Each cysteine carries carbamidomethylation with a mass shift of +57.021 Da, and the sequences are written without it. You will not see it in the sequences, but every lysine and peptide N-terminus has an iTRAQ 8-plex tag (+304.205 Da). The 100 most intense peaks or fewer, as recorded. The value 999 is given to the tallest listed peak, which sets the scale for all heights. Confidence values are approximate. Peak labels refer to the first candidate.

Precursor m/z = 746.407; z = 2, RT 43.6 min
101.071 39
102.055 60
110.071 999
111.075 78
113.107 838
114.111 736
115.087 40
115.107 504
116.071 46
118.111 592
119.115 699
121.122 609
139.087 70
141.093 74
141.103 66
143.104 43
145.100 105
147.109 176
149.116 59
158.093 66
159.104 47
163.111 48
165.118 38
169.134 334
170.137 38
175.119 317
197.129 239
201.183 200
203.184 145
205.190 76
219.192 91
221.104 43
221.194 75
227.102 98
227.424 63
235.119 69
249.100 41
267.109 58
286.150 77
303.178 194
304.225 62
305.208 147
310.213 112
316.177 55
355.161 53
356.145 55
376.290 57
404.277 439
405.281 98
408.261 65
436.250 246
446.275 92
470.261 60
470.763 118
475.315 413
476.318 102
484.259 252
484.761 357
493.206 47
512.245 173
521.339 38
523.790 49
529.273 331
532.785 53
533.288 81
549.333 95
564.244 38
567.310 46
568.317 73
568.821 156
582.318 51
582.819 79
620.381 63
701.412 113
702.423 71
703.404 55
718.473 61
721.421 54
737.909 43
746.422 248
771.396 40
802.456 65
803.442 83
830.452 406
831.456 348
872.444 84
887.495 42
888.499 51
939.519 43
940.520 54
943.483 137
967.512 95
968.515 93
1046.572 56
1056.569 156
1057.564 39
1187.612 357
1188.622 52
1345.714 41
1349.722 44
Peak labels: y1 +R 175.119 | y2 +Q 303.178 | y4 +PE 529.273 | y6 +LE 771.396 | y7 +T 872.444 | y8 +A 943.483 | y9 +L 1056.569 | b1 +M 436.250 | b2 +L 549.333 | b3 +A 620.381 | b4 +T 721.421 | y1-NH3 158.093 | y2-NH3 286.150 | y4-NH3 512.245 | b4-H2O 703.404 | a1 408.261 | a2 521.339 | int(PEQ) 355.161 | int(EPE) 356.145 | imm Q 101.071 | imm E 102.055 | reporter 113.107 | reporter 114.111 | reporter 115.107 | reporter 118.111 | reporter 119.115 | reporter 121.122 | y9 13C 1057.564
Putative peptide: MLATLEPEQR [high, 99%]
Modifications: only the fixed ones; Theoretical neutral mass: 1490.8070 Da; Intensity explained: 42%; Bond coverage: 7 of 9; Stretches of unproven order: L5-E6, P7-E8

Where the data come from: The sample was obtained from Capra hircus. Experimental condition: strain: Anhui white goat; material: ovary; itraq mix: prepubertal and pubertal ovaries. Protease used: trypsin. Tandem mass spectra were obtained on Q Exactive HF.